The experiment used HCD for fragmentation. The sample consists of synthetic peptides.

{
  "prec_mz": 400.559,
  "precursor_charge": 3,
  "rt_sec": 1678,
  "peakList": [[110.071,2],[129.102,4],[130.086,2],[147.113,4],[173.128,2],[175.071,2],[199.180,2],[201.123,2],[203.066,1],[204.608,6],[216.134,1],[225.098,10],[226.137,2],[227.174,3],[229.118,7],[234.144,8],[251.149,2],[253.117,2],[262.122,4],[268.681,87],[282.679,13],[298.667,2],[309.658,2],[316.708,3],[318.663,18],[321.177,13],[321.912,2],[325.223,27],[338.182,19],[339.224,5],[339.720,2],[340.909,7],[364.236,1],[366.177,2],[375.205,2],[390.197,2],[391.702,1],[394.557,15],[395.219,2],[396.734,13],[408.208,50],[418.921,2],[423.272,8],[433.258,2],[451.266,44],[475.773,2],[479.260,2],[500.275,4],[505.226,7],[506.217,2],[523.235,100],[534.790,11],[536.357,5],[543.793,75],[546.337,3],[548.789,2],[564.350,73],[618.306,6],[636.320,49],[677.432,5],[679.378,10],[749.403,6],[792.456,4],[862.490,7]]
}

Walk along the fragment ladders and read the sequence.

The precursor ion (m/z 400.559, charge 3+) has a neutral mass of 1198.655 Da.

The y series goes from the C-terminus, and its starting value is water plus a proton (19.018):
y1 147.113: +128.095 = K
y2 234.144: +87.031 = S
y3 321.177: +87.033 = S
y4 408.208: +87.031 = S
y5 523.235: +115.027 = D
y6 636.320: +113.085 = L/I
y7 749.403: +113.083 = L/I
y8 862.490: +113.087 = L/I
Difference between MH+ and the last y ion: 337.17 = unidentified residues

b ions, from the N-terminus, starting at a proton (1.007):
b2 201.123: +200.116 = a gap that could be L/I + S, or T + V
b3 338.182: +137.059 = H
b4 451.266: +113.084 = L/I
b5 564.350: +113.084 = L/I
b6 677.432: +113.082 = L/I
b7 792.456: +115.024 = D

What the steps support is (200.116 Da)HLLLDSSSK; they leave the rest open. L stands for leucine or isoleucine, which have the same mass.

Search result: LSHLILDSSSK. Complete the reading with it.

200.116: LS, 200.116 by calculation
Total: 1198.656 Da calculated, 1198.655 Da from the precursor.

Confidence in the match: 0.99
Explained peaks: 110.071: immonium H; 129.102: y1-H2O; 130.086: y1-NH3; 147.113: y1; 173.128: a2; 175.071: internal-SS; 199.180: internal-LI-CO; 201.123: b2; 203.066: internal-DS; 204.608: y4²⁺; 216.134: y2-H2O; 225.098: internal-SH; 226.137: b4²⁺; 227.174: internal-LI; 229.118: internal-LD; 234.144: y2; 251.149: internal-HL; 253.117: y5-H2O²⁺; 262.122: y5²⁺; 282.679: b5²⁺; 309.658: y6-H2O²⁺; 318.663: y6²⁺; 321.177: y3; 338.182: b3; 339.224: b6²⁺; 364.236: internal-HLI; 375.205: y7²⁺; 390.197: y4-H2O; 394.557: p-H2O³⁺; 396.734: b7²⁺; 408.208: y4; 423.272: a4; 433.258: b4-H2O; 451.266: b4; 500.275: y9²⁺; 505.226: y5-H2O; 523.235: y5; 534.790: y10-H2O²⁺; 536.357: a5; 543.793: y10²⁺; 546.337: b5-H2O; 564.350: b5; 618.306: y6-H2O; 636.320: y6; 677.432: b6; 749.403: y7; 792.456: b7; 862.490: y8